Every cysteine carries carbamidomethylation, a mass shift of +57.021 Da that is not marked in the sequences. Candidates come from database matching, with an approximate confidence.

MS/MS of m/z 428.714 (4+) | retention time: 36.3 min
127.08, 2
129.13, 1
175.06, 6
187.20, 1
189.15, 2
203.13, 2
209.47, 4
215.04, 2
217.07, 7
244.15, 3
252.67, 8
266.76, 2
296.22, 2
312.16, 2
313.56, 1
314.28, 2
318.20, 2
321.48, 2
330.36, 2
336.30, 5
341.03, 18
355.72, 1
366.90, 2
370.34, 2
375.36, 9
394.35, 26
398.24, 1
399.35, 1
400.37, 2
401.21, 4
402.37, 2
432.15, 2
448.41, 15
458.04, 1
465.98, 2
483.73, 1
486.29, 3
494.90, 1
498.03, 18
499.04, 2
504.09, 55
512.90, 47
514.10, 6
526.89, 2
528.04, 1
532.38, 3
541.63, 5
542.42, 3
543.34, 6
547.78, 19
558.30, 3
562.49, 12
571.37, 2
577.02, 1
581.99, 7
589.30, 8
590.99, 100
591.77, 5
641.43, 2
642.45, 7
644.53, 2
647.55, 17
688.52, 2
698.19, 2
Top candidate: AMDTLGVEYGDKERK
Probability: 0.99
PTMs: none | Molecular formula: C72H118N20O26S | Monoisotopic mass: 1710.8247 Da | Explained intensity: 70% | Backbone bonds with an ion: 8 of 14 | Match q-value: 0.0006
What each peak is: a2 = 175.06, b2 = 203.13, b3 = 318.20, y9+++ = 375.36, y10+++ = 394.35, y7++ = 448.41, y13-H2O+++ = 498.03, y13+++ = 504.09, y8++ = 512.90, b5 = 532.38, y4-NH3 = 543.34, y14+++ = 547.78, y9++ = 562.49, b6 = 589.30, y10++ = 590.99, y11++ = 647.55

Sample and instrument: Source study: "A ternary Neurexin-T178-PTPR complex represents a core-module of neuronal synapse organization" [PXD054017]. Organisms in this study: Mus musculus and Rattus norvegicus. Conditions of this sample: material: brain membrane fraction; treatment: affinity purification with anti-TAFA1; method: Orbitrap Elite, CID top10. Proteins were proteolysed with trypsin. The peptide ions were fragmented by CID. Fragment masses are of low resolution, good to about 0.5 m/z.